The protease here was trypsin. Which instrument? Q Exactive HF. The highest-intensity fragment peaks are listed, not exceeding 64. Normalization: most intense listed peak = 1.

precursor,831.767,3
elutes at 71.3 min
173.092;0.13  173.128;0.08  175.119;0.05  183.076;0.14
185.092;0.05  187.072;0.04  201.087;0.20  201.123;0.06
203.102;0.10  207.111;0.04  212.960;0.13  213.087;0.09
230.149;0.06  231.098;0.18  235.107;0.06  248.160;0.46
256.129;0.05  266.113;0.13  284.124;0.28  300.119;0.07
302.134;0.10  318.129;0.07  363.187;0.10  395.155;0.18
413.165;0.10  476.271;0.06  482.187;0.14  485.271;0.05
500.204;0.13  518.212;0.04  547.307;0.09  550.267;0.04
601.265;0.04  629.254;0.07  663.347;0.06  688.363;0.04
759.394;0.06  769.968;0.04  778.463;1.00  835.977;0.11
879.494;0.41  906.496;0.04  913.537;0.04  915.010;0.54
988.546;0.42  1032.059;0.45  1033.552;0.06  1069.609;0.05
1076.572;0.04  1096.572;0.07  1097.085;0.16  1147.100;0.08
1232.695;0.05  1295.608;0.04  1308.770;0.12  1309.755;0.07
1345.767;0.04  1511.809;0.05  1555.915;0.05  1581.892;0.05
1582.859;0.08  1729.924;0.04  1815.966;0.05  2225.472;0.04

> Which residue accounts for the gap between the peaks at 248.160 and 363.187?
Peak-to-peak difference 115.027; matches aspartate (D), residue mass 115.027.

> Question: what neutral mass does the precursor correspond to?
(m/z − 1.00728) × 3 = 2492.279 Da.

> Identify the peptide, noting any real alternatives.
EATESFASDPILYRPVAVALDTK
Assignment confidence: very high

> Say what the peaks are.
a2+	173.092
b2-H2O+	183.076
int(DP-CO)	185.092
b2+	201.087
int(TE-CO)	203.102
int(SF-CO)	207.111
int(DP)	213.087
y2-H2O+	230.149
int(TE)	231.098
int(SF)	235.107
y2+	248.160
b3-H2O+	284.124
int(SDP)	300.119
b3+	302.134
int(TES)	318.129
y3+	363.187
b4-H2O+	413.165
y4+	476.271
b5+	518.212
y5+	547.307
y14++	778.463
y15++	835.977
y16++	879.494
y17-NH3++	906.496
y9+	913.537
y17++	915.010
y18++	988.546
y19++	1032.059
y20++	1096.572
y21++	1147.100
y11+	1232.695
y14+	1555.915

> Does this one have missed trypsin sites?
It has none.